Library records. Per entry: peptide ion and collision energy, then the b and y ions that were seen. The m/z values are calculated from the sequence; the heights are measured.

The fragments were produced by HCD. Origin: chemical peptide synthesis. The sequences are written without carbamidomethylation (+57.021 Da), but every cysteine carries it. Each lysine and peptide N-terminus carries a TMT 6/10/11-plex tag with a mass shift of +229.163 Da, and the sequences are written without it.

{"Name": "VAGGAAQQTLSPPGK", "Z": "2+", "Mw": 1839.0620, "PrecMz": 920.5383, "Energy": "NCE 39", "peaks": {"329.239": [32, "b1"], "376.276": [12, "y1"], "400.276": [19, "b2"], "433.297": [12, "y2"], "457.297": [9, "b3"], "514.319": [14, "b4"], "530.350": [34, "y3"], "585.356": [25, "b5"], "627.403": [100, "y4"], "656.393": [19, "b6"], "714.435": [21, "y5"], "784.451": [15, "b7"], "827.519": [3, "y6"], "912.510": [11, "b8"], "928.567": [3, "y7"], "1013.558": [8, "b9"], "1056.625": [1, "y8"], "1126.642": [5, "b10"], "1213.674": [7, "b11"]}}

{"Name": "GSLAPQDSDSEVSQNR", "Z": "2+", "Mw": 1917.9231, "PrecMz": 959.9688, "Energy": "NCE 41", "peaks": {"175.119": [21, "y1"], "287.192": [20, "b1"], "289.162": [6, "y2"], "374.224": [69, "b2"], "417.220": [6, "y3"], "487.308": [99, "b3"], "504.252": [15, "y4"], "558.345": [100, "b4"], "603.321": [24, "y5"], "732.363": [4, "y6"], "783.456": [8, "b6"], "819.396": [75, "y7"], "898.483": [18, "b7"], "934.422": [5, "y8"], "985.515": [3, "b8"], "1021.454": [52, "y9"], "1100.542": [11, "b9"], "1136.481": [10, "y10"], "1187.574": [4, "b10"], "1264.540": [4, "y11"], "1316.617": [8, "b11"], "1361.593": [43, "y12"], "1415.685": [3, "b12"], "1432.630": [10, "y13"], "1545.714": [3, "y14"], "1632.746": [1, "y15"]}}

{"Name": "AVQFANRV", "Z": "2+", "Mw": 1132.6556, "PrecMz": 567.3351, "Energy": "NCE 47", "peaks": {"118.086": [2, "y1"], "274.187": [8, "y2"], "301.207": [64, "b1"], "388.230": [5, "y3"], "400.276": [65, "b2"], "459.267": [5, "y4"], "508.796": [2, "b7++"], "528.334": [100, "b3"], "606.336": [7, "y5"], "675.403": [36, "b4"], "734.394": [16, "y6"], "746.440": [12, "b5"], "833.463": [7, "y7"]}}

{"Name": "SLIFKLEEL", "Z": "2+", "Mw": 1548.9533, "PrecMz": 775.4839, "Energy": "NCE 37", "peaks": {"317.202": [59, "b1"], "430.286": [74, "b2"], "524.352": [60, "b5++"], "543.370": [78, "b3"], "580.894": [44, "b6++"], "645.415": [89, "b7++"], "690.439": [33, "b4"], "709.937": [100, "b8++"], "860.529": [24, "y5"], "1007.597": [52, "y6"], "1120.682": [30, "y7"], "1233.766": [24, "y8"]}}

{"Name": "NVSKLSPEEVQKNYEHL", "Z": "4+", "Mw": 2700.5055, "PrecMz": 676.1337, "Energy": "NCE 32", "peaks": {"269.161": [37, "y2"], "344.213": [3, "b1"], "398.203": [5, "y3"], "443.282": [1, "b2"], "444.289": [4, "b4++"], "500.831": [10, "b5++"], "516.787": [3, "y6++"], "544.347": [29, "b6++"], "561.267": [3, "y4"], "580.817": [3, "y7++"], "630.351": [7, "y8++"], "657.395": [15, "b8++"], "714.423": [23, "b13+++"], "721.916": [33, "b9++"], "753.751": [3, "y15+++"], "768.777": [27, "b14+++"], "771.451": [11, "b10++"], "807.920": [3, "y11++"], "811.791": [100, "b15+++"], "835.480": [3, "b11++"], "857.478": [3, "b16+++"], "1032.568": [3, "y6"], "1160.626": [1, "y7"]}}

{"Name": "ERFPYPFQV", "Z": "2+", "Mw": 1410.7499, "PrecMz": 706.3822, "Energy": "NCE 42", "peaks": {"118.086": [8, "y1"], "246.145": [24, "y2"], "359.213": [23, "b1"], "380.221": [29, "b4++"], "393.213": [6, "y3"], "461.753": [58, "b5++"], "490.266": [21, "y4"], "510.279": [100, "b6++"], "515.314": [45, "b2"], "583.813": [34, "b7++"], "647.843": [16, "b8++"], "662.382": [13, "b3"], "750.382": [5, "y6"], "759.435": [11, "b4"], "922.498": [44, "b5"], "1053.552": [5, "y8"], "1166.620": [8, "b7"]}}